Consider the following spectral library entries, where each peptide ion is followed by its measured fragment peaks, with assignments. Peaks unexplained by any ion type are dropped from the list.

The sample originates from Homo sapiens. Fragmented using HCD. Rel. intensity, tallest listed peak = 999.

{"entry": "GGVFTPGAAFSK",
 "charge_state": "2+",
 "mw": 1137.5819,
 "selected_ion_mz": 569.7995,
 "peaks": [[120.081, 295, "imm F"], [129.103, 38, "y1-18"], [186.124, 83, "a3"], [214.119, 259, "b3"], [221.128, 83, "int FT-28"], [226.119, 69, "int PGA"], [234.145, 78, "y2"], [249.123, 105, "int FT"], [297.156, 153, "int PGAA"], [333.192, 67, "a4"], [339.185, 172, "y7^2"], [361.189, 24, "b4"], [381.213, 128, "y3"], [434.240, 78, "y4-18"], [444.225, 209, "b5-18"], [452.251, 103, "y4"], [454.239, 109, "y9-18^2"], [462.234, 62, "b5"], [523.290, 68, "y5"], [531.260, 35, "int PGAAFS"], [580.307, 117, "y6"], [659.352, 60, "y7-18"], [677.362, 999, "y7"], [778.407, 312, "y8"], [907.472, 78, "y9-18"], [925.476, 167, "y9"]]}
Confidence: 99%

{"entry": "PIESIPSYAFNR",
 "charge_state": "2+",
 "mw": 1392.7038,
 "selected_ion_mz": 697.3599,
 "peaks": [[136.076, 12, "imm Y"], [175.119, 20, "y1"], [183.150, 325, "a2"], [211.145, 179, "b2"], [243.134, 16, "int IE"], [340.187, 179, "b3"], [399.224, 12, "a4"], [409.209, 216, "b4-18"], [419.195, 20, "y7-17^2"], [427.219, 186, "b4"], [427.712, 14, "y7^2"], [436.230, 12, "y3"], [507.268, 17, "y4"], [512.309, 56, "a5"], [522.294, 68, "b5-18"], [540.302, 16, "b5"], [670.328, 17, "y5"], [757.367, 28, "y6"], [836.406, 25, "y7-18"], [837.392, 53, "y7-17"], [854.416, 999, "y7"], [967.500, 53, "y8"], [1054.533, 137, "y9"], [1165.564, 23, "y10-18"], [1183.576, 224, "y10"], [1296.663, 30, "y11"]]}
Confidence: 99%

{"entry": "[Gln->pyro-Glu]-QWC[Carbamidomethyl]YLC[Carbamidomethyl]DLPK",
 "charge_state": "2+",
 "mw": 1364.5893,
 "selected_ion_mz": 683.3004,
 "peaks": [[129.102, 183, "y1-18"], [130.086, 85, "y1-17"], [133.043, 675, "imm C(cam)"], [136.075, 432, "imm Y"], [147.112, 196, "y1"], [211.143, 48, "int LP"], [226.154, 178, "y2-18"], [244.165, 999, "y2"], [270.123, 191, "a2"], [274.121, 47, "int LC[Carbamidomethyl]"], [276.064, 159, "int C[Carbamidomethyl]D"], [280.107, 74, "b2-18"], [296.105, 171, "int C[Carbamidomethyl]Y-28"], [298.116, 136, "b2"], [324.101, 79, "int C[Carbamidomethyl]Y"], [357.249, 132, "y3"], [389.148, 306, "int LC[Carbamidomethyl]D"], [437.183, 59, "int C[Carbamidomethyl]YL"], [458.148, 665, "b3"], [472.275, 109, "y4"], [552.210, 112, "int YLC[Carbamidomethyl]D"], [621.210, 91, "b4"], [632.306, 358, "y5"], [745.388, 329, "y6"], [908.452, 230, "y7"]]}
Confidence: 99%